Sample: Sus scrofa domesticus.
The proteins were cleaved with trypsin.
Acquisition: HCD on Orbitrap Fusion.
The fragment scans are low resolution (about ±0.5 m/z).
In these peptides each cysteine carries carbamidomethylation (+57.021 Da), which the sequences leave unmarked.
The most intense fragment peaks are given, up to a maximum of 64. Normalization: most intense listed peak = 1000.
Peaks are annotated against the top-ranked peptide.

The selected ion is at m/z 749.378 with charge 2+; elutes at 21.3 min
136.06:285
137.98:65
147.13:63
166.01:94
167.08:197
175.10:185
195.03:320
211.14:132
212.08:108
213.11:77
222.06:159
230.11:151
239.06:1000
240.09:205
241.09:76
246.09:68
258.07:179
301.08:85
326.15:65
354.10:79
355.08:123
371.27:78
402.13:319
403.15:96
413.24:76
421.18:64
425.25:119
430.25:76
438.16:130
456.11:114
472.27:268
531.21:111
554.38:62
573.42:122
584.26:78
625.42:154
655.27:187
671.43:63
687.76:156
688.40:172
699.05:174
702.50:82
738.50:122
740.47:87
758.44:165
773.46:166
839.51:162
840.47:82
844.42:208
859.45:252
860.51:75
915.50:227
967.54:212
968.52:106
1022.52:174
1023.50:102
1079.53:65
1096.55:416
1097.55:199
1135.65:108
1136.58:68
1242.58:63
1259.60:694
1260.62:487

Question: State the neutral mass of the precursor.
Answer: 1496.741 Da, obtained as 2 × (m/z − 1.00728).

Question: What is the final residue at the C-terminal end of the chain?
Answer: Arginine, symbol R.

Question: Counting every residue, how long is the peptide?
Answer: The peptide has 12 residues.

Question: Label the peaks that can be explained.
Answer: 136.06 -> Y immonium | 175.10 -> y1 | 211.14 -> a2 | 239.06 -> b2 | 402.13 -> b3 | 403.15 -> b3 13C | 425.25 -> y3 | 531.21 -> b4 | 554.38 -> y4 | 625.42 -> y5 | 699.05 -> y11++ | 738.50 -> y6 | 740.47 -> precursor-H2O++ | 839.51 -> y7 | 840.47 -> y7 13C | 967.54 -> y8 | 968.52 -> y8 13C | 1079.53 -> y9-NH3 | 1096.55 -> y9 | 1097.55 -> y9 13C | 1242.58 -> y10-NH3 | 1259.60 -> y10 | 1260.62 -> y10 13C

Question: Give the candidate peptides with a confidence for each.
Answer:
  THYEQTLAELHR	confident

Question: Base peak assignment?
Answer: The ion b2 gives the peak at m/z 239.06; it corresponds to the first 2 residues (TH), charge 1+.